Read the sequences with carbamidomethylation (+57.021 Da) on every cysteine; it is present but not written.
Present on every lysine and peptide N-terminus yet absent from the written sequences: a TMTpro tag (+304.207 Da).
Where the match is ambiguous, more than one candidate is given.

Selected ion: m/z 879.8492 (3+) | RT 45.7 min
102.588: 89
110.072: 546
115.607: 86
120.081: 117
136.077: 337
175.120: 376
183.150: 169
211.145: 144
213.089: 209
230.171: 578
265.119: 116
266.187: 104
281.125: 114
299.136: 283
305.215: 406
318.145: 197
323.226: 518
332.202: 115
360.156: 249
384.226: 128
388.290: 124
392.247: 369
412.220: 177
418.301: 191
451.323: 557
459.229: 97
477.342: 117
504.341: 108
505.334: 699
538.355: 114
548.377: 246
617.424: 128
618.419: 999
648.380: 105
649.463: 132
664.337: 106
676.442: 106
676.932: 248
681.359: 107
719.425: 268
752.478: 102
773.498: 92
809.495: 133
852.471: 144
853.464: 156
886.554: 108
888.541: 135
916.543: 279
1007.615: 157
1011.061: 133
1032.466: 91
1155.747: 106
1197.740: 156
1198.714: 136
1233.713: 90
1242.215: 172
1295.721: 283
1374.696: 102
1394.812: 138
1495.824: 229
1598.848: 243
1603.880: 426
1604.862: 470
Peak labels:
y1+ 175.12
PSN-H2O internal 281.13
PSN internal 299.14
intact tag 305.22
b1+ 392.25
LPSN internal 412.22
a2+ 477.34
b2+ 505.33
b3+ 618.42
b6+ 916.54
y6+ 1007.62
y8+ 1295.72
y10+ 1495.82
First choice: SILPSNLLTVCQEGTLKR (very likely, 90%)
Mods: only the fixed ones
Calculated mass: 2636.5181 Da
Mass error: +2.9 ppm
Matched intensity: 32%
Backbone bonds with an ion: 8 of 17
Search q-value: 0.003
From protein: Phosphatidylinositol 4-kinase alpha (Pi4ka, E9Q3L2)
Residues: 239-256
Precursor neutral mass: 2636.526 Da
Order not fixed by the main ion series: P4-N6, T9-V10, C11-Q12, E13-K17

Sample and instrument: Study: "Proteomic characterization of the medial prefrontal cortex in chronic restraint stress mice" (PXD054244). Sample: Mus musculus. Recorded for this sample: material: medial prefrontal cortex. For digestion, trypsin was used. Data acquired on Orbitrap Fusion Lumos.